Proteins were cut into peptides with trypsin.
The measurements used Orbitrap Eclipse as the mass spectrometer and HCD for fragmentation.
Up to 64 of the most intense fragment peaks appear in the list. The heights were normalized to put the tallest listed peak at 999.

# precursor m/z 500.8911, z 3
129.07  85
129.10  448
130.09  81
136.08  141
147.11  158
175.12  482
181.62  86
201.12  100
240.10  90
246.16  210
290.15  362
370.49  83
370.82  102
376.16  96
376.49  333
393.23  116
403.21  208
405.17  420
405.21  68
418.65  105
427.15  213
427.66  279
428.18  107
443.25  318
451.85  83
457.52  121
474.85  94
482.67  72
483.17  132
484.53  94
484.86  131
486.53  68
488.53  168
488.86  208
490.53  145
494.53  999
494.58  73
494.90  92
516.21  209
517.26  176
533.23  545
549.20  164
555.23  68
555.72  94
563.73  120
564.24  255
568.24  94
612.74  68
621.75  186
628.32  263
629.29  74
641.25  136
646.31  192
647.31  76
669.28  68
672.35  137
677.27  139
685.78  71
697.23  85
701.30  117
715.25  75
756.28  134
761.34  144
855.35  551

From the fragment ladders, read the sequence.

The neutral mass of the precursor (m/z 500.8911, 3+) is 1499.651 Da.

In the y series, reading runs from the C-terminus and begins at water plus a proton (19.018):
y1 175.12: +156.10 = R
y2 290.15: +115.03 = D
y3 405.17: +115.02 = D
y4 533.23: +128.06 = Q
y5 646.31: +113.08 = L/I
y6 761.34: +115.03 = D
Last y ion to MH+: 739.32 = unidentified residues

b series, read from the N-terminus, beginning at a proton (1.007):
b? 568.24: +567.23 = unidentified residues
b? 669.28: +101.04 = T
b? 855.35: +186.07 = tentatively W, or A + D, or E + G, order unknown

Across the two ladders, b 669.28 to the complement of y 761.34: 71.05 = A

What the steps support is [567.23]TADLQDDR; they leave the rest open. L stands for leucine or isoleucine, which have the same mass.

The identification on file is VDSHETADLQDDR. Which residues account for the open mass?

567.23 = VDSHE (calculated 567.229)
Calculated mass 1499.649 Da; observed 1499.651 Da.

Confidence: 99%
What each peak is: [(175.12, "y(1)"), (290.15, "y(2)"), (405.17, "y(3)"), (533.23, "y(4)"), (646.31, "y(5)"), (761.34, "y(6)"), (701.30, "y(12)^2"), (568.24, "b(5)"), (669.28, "b(6)"), (855.35, "b(8)"), (428.18, "b(8)^2"), (516.21, "y(4)-NH3"), (629.29, "y(5)-NH3")]